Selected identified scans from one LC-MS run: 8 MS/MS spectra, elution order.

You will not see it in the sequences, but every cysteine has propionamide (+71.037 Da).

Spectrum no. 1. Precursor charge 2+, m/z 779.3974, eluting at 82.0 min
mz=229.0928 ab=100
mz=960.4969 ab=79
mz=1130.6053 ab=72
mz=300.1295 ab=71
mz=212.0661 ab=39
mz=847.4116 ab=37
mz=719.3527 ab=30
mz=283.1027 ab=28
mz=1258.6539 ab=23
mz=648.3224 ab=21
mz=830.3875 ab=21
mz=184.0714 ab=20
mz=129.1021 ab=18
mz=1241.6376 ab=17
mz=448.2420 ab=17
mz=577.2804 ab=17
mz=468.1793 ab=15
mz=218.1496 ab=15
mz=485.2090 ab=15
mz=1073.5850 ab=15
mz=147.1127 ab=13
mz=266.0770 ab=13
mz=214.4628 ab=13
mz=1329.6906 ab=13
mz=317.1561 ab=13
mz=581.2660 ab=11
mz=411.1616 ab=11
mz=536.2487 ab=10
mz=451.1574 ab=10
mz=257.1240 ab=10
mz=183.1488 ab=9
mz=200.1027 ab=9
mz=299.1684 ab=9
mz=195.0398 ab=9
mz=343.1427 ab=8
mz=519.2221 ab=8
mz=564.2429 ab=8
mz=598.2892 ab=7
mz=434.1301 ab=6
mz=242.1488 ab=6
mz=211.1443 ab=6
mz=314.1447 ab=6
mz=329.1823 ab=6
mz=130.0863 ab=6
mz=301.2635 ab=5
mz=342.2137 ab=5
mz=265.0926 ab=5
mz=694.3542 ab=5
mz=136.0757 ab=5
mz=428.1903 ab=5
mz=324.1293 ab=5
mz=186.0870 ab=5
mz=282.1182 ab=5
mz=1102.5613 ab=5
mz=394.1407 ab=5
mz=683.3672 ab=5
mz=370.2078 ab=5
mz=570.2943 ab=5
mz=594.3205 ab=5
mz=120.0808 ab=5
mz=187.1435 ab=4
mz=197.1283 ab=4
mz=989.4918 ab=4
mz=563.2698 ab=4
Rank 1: NNAQGIIQAAETEAK - 99%
Mods: none; Calculated monoisotopic mass: 1556.7794 Da; Error: +0.5 ppm; Backbone bonds with an ion: 12 of 14; Protein: ATP synthase subunit b', chloroplastic (atpG, R9ZS95)
Fragment ions: 229.0928 -> b2, 960.4969 -> y9, 1130.6053 -> y11, 300.1295 -> b3, 212.0661 -> b2-NH3, 847.4116 -> y8, 719.3527 -> y7, 283.1027 -> b3-NH3, 1258.6539 -> y12, 648.3224 -> y6, 830.3875 -> y8-NH3, 129.1021 -> y1-H2O, 1241.6376 -> y12-NH3, 448.2420 -> y4, 577.2804 -> y5, 468.1793 -> b5-NH3, 218.1496 -> y2, 485.2090 -> b5, 1073.5850 -> y10, 147.1127 -> y1, 1329.6906 -> y13, 581.2660 -> b6-NH3, 411.1616 -> b4-NH3, 257.1240 -> AQG internal, 200.1027 -> AQ internal, 299.1684 -> QGI internal, 598.2892 -> b6, 242.1488 -> IQ internal, 314.1447 -> NAQ internal, 329.1823 -> y3-H2O, 130.0863 -> y1-NH3, 694.3542 -> b7-NH3, 428.1903 -> b4, 186.0870 -> NA internal, 282.1182 -> b3-H2O, 370.2078 -> AQGI internal, 570.2943 -> a6

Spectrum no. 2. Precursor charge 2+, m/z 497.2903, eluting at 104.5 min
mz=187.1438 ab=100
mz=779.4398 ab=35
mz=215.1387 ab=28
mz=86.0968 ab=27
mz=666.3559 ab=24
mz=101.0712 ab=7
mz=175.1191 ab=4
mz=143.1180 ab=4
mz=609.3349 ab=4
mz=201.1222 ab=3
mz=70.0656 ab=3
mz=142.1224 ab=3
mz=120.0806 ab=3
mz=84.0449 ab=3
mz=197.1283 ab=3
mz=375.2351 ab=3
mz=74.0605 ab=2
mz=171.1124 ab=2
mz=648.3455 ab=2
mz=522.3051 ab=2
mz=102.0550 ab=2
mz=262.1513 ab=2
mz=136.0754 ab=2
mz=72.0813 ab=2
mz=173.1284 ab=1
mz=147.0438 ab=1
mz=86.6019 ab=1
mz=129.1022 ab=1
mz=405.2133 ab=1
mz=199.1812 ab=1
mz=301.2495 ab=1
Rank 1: TILGSFLSR - 99%
Mods: none; Calculated monoisotopic mass: 992.5655 Da; Error: +0.6 ppm; Backbone bonds with an ion: 7 of 8; Protein: Putative septum site-determining protein MinD (minD, A0A891ZQI8)
Fragment ions: 187.1438 -> a2, 779.4398 -> y7, 215.1387 -> b2, 86.0968 -> imm. L/I, 666.3559 -> y6, 175.1191 -> y1, 143.1180 -> LG-CO internal, 609.3349 -> y5, 201.1222 -> LS internal, 120.0806 -> imm. F, 197.1283 -> b2-H2O, 375.2351 -> y3, 74.0605 -> a1, 171.1124 -> LG internal, 648.3455 -> y6-H2O, 522.3051 -> y4, 262.1513 -> y2, 173.1284 -> LS-CO internal, 405.2133 -> LGSF internal

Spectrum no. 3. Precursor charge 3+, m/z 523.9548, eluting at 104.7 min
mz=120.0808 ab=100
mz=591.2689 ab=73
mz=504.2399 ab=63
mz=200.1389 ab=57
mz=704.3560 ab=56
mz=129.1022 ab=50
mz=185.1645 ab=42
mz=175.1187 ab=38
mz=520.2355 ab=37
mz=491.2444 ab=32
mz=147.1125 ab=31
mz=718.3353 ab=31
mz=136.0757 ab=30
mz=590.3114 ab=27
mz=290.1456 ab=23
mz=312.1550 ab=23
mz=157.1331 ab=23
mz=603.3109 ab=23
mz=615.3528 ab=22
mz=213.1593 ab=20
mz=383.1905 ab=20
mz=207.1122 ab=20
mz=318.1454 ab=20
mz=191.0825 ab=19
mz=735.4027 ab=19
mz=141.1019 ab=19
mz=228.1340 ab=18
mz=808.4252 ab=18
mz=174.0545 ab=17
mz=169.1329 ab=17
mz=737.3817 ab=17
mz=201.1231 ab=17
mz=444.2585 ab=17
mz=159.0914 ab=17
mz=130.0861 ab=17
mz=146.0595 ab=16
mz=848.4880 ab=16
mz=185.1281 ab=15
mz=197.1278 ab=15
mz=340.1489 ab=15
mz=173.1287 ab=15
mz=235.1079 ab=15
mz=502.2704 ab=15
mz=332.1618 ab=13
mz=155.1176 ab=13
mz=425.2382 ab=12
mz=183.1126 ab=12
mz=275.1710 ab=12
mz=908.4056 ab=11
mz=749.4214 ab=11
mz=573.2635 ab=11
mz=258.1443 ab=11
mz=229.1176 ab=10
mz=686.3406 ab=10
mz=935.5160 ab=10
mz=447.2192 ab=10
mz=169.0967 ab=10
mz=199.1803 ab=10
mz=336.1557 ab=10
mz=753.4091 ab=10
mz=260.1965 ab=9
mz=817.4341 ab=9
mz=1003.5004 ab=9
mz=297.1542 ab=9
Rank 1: VLGTPVDAIIATEDR - 99%
Mods: none; Calculated monoisotopic mass: 1568.8410 Da; Error: +1.0 ppm; Backbone bonds with an ion: 8 of 14; Protein: Carbamoyl phosphate synthase ATP-binding domain-containing protein (PANT1444_LOCUS1868, A0A7S0DZ91)
Fragment ions: 591.2689 -> y5, 704.3560 -> y6, 185.1645 -> a2, 175.1187 -> y1, 520.2355 -> y4, 290.1456 -> y2, 312.1550 -> PVD internal, 213.1593 -> b2, 383.1905 -> PVDA internal, 735.4027 -> b8-H2O, 848.4880 -> b9-H2O, 573.2635 -> y5-H2O, 686.3406 -> y6-H2O, 753.4091 -> b8, 817.4341 -> y7, 1003.5004 -> y9

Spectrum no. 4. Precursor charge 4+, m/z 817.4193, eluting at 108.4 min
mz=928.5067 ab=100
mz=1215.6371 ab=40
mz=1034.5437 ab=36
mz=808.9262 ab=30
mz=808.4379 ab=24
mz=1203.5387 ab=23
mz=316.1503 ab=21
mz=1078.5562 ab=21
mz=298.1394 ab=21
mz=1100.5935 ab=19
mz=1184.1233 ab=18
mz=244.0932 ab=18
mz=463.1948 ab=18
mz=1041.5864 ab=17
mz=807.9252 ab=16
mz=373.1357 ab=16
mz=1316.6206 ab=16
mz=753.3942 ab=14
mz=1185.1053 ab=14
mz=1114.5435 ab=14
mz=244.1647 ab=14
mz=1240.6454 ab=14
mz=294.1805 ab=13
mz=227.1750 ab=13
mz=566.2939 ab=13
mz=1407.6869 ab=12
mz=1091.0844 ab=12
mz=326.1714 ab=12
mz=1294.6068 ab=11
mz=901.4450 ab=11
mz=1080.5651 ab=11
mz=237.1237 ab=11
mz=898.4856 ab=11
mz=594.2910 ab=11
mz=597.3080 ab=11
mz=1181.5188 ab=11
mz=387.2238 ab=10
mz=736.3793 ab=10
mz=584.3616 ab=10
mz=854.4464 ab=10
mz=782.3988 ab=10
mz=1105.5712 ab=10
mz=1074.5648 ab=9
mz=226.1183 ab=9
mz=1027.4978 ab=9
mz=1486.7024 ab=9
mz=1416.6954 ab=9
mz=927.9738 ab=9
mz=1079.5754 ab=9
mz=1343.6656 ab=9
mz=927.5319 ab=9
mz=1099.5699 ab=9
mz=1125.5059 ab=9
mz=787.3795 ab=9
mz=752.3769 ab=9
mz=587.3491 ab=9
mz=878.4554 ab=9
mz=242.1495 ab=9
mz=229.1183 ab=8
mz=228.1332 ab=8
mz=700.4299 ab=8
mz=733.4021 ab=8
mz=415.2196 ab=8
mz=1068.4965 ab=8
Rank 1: VTDVNEELGEIGGVFVHKQPSDTDLGSKAPK - 90%
Mods: none; Calculated monoisotopic mass: 3265.6467 Da; Error: +0.4 ppm; Backbone bonds with an ion: 14 of 30; Protein: Uncharacterized protein (PANT1444_LOCUS10839, A0A7S0EMT2)
Fragment ions: 1215.6371 -> y12, 1034.5437 -> y20²⁺, 316.1503 -> b3, 298.1394 -> b3-H2O, 1184.1233 -> y23²⁺, 373.1357 -> NEE internal, 244.1647 -> y2, 1240.6454 -> y24²⁺, 294.1805 -> y6²⁺, 1091.0844 -> y21²⁺, 898.4856 -> y9-H2O, 387.2238 -> a4, 736.3793 -> y14²⁺, 854.4464 -> y16²⁺, 927.9738 -> y17²⁺, 1343.6656 -> y13, 587.3491 -> y6, 228.1332 -> IGG internal, 700.4299 -> y7, 415.2196 -> b4, 1068.4965 -> b10-H2O

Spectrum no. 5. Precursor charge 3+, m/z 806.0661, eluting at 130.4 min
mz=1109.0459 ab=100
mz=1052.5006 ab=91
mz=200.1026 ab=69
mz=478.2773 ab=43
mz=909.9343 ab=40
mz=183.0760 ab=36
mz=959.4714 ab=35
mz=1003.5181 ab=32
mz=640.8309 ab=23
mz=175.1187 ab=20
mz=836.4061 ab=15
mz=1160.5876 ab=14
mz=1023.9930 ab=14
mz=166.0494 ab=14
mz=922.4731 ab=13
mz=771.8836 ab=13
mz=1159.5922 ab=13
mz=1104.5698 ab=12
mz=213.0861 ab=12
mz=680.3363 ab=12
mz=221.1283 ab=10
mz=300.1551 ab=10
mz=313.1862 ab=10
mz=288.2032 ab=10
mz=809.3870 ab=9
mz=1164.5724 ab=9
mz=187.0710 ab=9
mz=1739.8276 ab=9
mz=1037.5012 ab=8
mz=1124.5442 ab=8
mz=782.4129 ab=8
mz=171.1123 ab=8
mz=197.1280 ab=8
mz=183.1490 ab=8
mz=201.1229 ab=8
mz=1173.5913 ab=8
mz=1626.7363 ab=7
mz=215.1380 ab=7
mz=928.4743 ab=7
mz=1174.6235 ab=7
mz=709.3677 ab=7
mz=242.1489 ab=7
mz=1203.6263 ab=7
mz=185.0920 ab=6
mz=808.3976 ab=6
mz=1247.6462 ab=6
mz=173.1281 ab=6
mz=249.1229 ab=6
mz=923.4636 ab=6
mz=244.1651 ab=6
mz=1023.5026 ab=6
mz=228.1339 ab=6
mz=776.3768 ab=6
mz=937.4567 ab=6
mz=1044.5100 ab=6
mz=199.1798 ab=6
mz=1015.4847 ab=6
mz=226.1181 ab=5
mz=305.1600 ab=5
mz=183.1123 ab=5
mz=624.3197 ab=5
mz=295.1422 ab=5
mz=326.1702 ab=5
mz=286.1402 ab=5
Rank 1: AQLGEVFEFDRTTLESDGVFR - 99%
Mods: none; Calculated monoisotopic mass: 2415.1707 Da; Error: +2.4 ppm; Backbone bonds with an ion: 15 of 20
Fragment ions: 1109.0459 -> y19²⁺, 1052.5006 -> y18²⁺, 200.1026 -> b2, 478.2773 -> y4, 909.9343 -> y15²⁺, 183.0760 -> b2-NH3, 959.4714 -> y16²⁺, 640.8309 -> y11²⁺, 175.1187 -> y1, 836.4061 -> y14²⁺, 1023.9930 -> y17²⁺, 922.4731 -> y8, 771.8836 -> y13²⁺, 680.3363 -> y6, 300.1551 -> LGE internal, 313.1862 -> b3, 809.3870 -> y7, 1164.5724 -> y20-NH3²⁺, 187.0710 -> GE internal, 1124.5442 -> y10, 171.1123 -> LG internal, 197.1280 -> TL-H2O internal, 215.1380 -> TL internal, 242.1489 -> QL internal, 1023.5026 -> y9, 1015.4847 -> y17-NH3²⁺, 305.1600 -> y2-NH3, 286.1402 -> GEV internal

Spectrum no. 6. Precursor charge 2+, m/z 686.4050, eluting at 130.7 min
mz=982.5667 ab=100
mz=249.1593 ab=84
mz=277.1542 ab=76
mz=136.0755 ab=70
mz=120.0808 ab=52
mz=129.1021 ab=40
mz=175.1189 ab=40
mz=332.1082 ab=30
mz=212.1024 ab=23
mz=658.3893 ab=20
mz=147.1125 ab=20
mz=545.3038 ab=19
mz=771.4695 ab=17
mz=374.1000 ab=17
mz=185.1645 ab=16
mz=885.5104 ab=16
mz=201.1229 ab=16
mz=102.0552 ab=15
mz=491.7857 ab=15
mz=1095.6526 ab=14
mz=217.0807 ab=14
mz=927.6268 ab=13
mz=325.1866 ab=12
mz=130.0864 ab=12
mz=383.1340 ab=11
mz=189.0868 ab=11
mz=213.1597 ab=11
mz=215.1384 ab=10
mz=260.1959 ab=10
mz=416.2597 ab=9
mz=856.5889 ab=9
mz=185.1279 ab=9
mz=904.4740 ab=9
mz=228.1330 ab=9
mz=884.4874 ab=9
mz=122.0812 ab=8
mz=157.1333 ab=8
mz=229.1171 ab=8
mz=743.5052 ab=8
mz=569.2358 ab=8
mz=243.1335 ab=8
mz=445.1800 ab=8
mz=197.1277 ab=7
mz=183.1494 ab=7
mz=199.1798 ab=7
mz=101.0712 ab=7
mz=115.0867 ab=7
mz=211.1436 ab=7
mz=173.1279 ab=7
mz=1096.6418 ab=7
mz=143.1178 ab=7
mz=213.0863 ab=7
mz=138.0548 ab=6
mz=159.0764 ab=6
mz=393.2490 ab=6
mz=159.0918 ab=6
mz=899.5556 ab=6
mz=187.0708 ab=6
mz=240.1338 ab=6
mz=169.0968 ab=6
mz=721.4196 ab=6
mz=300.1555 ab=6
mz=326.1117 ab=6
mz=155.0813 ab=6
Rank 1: YLLPNLLEIQR - 99%
Mods: none; Calculated monoisotopic mass: 1370.7922 Da; Error: +2.4 ppm; Backbone bonds with an ion: 8 of 10
Fragment ions: 982.5667 -> y8, 249.1593 -> a2, 277.1542 -> b2, 136.0755 -> imm. Y, 175.1189 -> y1, 212.1024 -> PN internal, 658.3893 -> y5, 545.3038 -> y4, 771.4695 -> y6, 885.5104 -> y7, 102.0552 -> imm. E, 491.7857 -> y8²⁺, 1095.6526 -> y9, 325.1866 -> LPN internal, 215.1384 -> LE-CO internal, 416.2597 -> y3, 228.1330 -> NL internal, 243.1335 -> LE internal, 183.1494 -> LP-CO internal, 101.0712 -> imm. Q, 211.1436 -> LP internal

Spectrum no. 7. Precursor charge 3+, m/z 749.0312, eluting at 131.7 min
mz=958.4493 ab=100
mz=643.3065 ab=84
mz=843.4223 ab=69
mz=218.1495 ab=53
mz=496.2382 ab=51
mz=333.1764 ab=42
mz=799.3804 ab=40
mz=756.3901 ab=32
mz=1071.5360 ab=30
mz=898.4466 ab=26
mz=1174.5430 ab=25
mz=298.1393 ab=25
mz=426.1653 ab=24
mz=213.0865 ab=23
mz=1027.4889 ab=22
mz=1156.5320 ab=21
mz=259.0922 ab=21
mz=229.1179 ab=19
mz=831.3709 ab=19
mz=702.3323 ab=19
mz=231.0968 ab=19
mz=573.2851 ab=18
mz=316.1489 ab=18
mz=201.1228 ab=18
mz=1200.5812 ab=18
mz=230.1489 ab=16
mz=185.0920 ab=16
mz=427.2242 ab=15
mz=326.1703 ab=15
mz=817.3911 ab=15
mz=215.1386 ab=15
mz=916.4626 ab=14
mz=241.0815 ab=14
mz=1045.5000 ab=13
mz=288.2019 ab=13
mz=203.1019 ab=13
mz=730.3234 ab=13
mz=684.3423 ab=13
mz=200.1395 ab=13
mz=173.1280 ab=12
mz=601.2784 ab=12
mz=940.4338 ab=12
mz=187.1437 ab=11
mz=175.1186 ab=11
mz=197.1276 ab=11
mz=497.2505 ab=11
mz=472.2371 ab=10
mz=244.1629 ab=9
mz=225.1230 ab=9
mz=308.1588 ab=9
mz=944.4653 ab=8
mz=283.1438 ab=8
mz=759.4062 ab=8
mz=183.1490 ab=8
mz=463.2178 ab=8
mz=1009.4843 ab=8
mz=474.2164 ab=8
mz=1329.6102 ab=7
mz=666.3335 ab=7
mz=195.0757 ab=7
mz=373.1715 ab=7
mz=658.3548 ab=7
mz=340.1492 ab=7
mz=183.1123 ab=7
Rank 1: ETITKEDVEEIDSLFYDAK - 99%
Mods: none; Calculated monoisotopic mass: 2244.0685 Da; Error: +1.4 ppm; Backbone bonds with an ion: 12 of 18; Protein: RuvB-like helicase (PANT1444_LOCUS12995, A0A7S0HSJ1)
Fragment ions: 958.4493 -> y8, 643.3065 -> y5, 843.4223 -> y7, 218.1495 -> y2, 496.2382 -> y4, 333.1764 -> y3, 799.3804 -> b7-H2O, 756.3901 -> y6, 1071.5360 -> y9, 898.4466 -> b8-H2O, 1174.5430 -> b10, 426.1653 -> FYD internal, 213.0865 -> b2-H2O, 1027.4889 -> b9-H2O, 1156.5320 -> b10-H2O, 259.0922 -> EE internal, 229.1179 -> VE internal, 231.0968 -> b2, 316.1489 -> y3-NH3, 201.1228 -> y2-NH3, 1200.5812 -> y10, 230.1489 -> TK internal, 326.1703 -> b3-H2O, 817.3911 -> b7, 215.1386 -> TI internal, 916.4626 -> b8, 241.0815 -> EE-H2O internal, 1045.5000 -> b9, 203.1019 -> a2, 200.1395 -> y2-H2O, 940.4338 -> y8-H2O, 187.1437 -> TI-CO internal, 197.1276 -> TI-H2O internal, 472.2371 -> KEDV internal, 463.2178 -> DSLF internal, 474.2164 -> TKED internal, 1329.6102 -> y11, 373.1715 -> KED internal

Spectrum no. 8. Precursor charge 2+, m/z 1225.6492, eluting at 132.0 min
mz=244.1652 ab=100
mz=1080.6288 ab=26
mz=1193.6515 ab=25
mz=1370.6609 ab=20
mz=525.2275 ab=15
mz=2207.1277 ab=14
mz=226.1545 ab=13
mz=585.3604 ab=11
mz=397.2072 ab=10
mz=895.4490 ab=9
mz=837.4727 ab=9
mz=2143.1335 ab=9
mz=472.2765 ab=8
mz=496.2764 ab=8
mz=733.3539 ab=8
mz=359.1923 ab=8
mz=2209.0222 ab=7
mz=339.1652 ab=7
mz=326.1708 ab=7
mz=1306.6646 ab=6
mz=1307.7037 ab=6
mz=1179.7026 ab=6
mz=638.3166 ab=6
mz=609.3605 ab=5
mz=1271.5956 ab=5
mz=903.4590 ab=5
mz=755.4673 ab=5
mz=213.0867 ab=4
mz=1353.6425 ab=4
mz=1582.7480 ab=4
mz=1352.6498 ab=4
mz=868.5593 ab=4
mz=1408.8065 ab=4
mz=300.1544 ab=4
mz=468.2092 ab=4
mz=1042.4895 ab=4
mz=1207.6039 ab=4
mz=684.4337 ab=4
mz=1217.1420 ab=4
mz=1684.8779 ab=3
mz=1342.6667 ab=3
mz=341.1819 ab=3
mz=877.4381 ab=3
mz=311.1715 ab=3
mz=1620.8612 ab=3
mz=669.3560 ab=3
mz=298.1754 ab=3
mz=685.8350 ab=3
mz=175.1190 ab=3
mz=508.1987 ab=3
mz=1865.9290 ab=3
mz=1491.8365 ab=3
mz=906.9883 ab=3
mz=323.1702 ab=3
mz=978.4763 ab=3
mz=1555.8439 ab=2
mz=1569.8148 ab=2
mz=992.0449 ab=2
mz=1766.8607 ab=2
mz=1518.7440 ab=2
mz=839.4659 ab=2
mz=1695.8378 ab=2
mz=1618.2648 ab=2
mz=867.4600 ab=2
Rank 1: (pyro)-QNLEGLKEM(ox)TQVPDIAVIIDPK - 99%
Mods: cyclisation to pyroglutamate on the N-terminus and oxidation on M9; Calculated monoisotopic mass: 2449.2774 Da; Error: +2.6 ppm; Backbone bonds with an ion: 16 of 21; Protein: Small ribosomal subunit protein uS2c (rps2, A0A891ZN66)
Fragment ions: 244.1652 -> y2, 1080.6288 -> y10, 1193.6515 -> prec-CH4SO²⁺, 1370.6609 -> b12, 525.2275 -> b5, 2207.1277 -> b20, 226.1545 -> y2-H2O, 585.3604 -> y5, 397.2072 -> PDIA internal, 895.4490 -> b8, 2143.1335 -> b20-CH4SO, 472.2765 -> y4, 496.2764 -> PDIAV internal, 359.1923 -> y3, 339.1652 -> b3, 326.1708 -> PDI internal, 1306.6646 -> b12-CH4SO, 1179.7026 -> y11, 638.3166 -> b6, 609.3605 -> PDIAVI internal, 1271.5956 -> b11, 755.4673 -> y7, 213.0867 -> PD internal, 1353.6425 -> b12-NH3, 1582.7480 -> b14, 1352.6498 -> b12-H2O, 868.5593 -> y8, 1408.8065 -> y13, 300.1544 -> LEG internal, 468.2092 -> b4, 1042.4895 -> b9, 684.4337 -> y6, 1217.1420 -> prec-NH3²⁺, 1684.8779 -> y15, 1342.6667 -> a12, 341.1819 -> y3-H2O, 877.4381 -> b8-H2O, 311.1715 -> a3, 685.8350 -> b12²⁺, 508.1987 -> b5-NH3, 1865.9290 -> b17, 1491.8365 -> y14-CH4SO, 906.9883 -> y16²⁺, 1555.8439 -> y14, 992.0449 -> y18²⁺, 1766.8607 -> b16, 1518.7440 -> b14-CH4SO, 1695.8378 -> b15, 867.4600 -> a8

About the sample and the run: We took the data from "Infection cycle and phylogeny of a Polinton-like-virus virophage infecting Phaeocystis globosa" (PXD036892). The study isolates and characterises a virophage (PgVV-14T) that co-infects the alga Phaeocystis globosa together with the giant virus PgV-14T. Proteomics was done on purified viral particles, a virophage-only lysate, and infected versus control cells at early, middle and late infection (4, 6 and 8 h). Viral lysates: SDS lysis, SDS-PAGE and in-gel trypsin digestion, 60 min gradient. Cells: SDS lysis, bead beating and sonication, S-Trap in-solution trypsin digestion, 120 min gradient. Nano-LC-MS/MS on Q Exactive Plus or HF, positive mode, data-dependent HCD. Experimental condition: method: Q Exactive HF. Enzymatic digestion was performed using trypsin. The fragmentation method was HCD.